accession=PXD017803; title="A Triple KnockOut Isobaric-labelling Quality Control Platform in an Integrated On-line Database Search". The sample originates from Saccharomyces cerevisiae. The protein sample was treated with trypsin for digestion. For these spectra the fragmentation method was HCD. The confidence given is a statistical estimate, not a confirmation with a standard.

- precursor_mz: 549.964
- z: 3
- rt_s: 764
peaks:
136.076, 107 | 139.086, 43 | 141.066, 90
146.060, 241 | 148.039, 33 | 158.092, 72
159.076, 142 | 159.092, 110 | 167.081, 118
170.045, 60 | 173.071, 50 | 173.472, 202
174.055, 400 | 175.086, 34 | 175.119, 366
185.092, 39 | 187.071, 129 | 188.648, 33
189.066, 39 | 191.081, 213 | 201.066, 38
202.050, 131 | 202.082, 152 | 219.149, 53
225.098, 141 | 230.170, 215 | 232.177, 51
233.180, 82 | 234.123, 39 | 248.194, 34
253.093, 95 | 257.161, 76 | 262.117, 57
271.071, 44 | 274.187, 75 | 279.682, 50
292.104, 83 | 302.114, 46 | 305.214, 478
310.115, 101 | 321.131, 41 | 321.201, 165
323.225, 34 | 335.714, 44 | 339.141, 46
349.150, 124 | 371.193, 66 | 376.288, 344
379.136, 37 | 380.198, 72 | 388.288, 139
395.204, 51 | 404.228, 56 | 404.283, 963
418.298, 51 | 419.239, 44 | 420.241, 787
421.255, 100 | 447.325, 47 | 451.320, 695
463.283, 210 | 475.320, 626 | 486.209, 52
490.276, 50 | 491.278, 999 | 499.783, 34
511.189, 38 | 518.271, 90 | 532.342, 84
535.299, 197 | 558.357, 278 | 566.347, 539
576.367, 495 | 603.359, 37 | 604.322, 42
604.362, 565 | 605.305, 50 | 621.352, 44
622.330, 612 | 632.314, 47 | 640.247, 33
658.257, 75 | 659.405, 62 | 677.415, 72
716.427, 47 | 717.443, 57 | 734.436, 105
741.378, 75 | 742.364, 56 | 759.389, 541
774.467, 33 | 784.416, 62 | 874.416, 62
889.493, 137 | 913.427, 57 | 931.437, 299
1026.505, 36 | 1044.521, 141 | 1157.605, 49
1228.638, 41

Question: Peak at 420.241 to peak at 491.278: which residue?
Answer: Peak-to-peak difference 71.037; matches alanine (A), residue mass 71.037.

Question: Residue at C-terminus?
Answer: Arginine (R)

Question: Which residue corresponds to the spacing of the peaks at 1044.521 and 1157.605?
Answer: The observed gap, 113.084, agrees with the residue mass of leucine or isoleucine (L/I), 113.084.

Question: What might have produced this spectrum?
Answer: (+304.21)-DALLGDHSNFVR
Assignment confidence: 99%

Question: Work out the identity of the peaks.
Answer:
491.28,b2
420.24,b1
622.33,y5
604.36,b3
759.39,y6
576.37,a3
305.21,whole tag
175.12,y1
931.44,y8
463.28,a2
535.30,y4
202.08,internal SN
225.10,internal HS
1044.52,y9
889.49,b6
349.15,internal SNF
310.12,internal GDH
421.26,y3
253.09,internal DH
518.27,y4-NH3
257.16,y2-NH3
274.19,y2
741.38,y6-H2O
380.20,y6^2
158.09,y1-NH3
371.19,y6-H2O^2
874.42,y7
262.12,internal NF
913.43,y8-H2O
717.44,b4
404.23,y3-NH3
742.36,y6-NH3
486.21,internal HSNF
605.31,y5-NH3
1157.61,y10
339.14,internal HSN
604.32,y5-H2O
1228.64,y11
321.13,internal HSN-H2O
234.12,internal NF-CO
1026.51,y9-H2O
774.47,b5

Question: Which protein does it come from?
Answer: Glucose-6-phosphate 1-dehydrogenase (ZWF1, P11412), residues 425 to 436.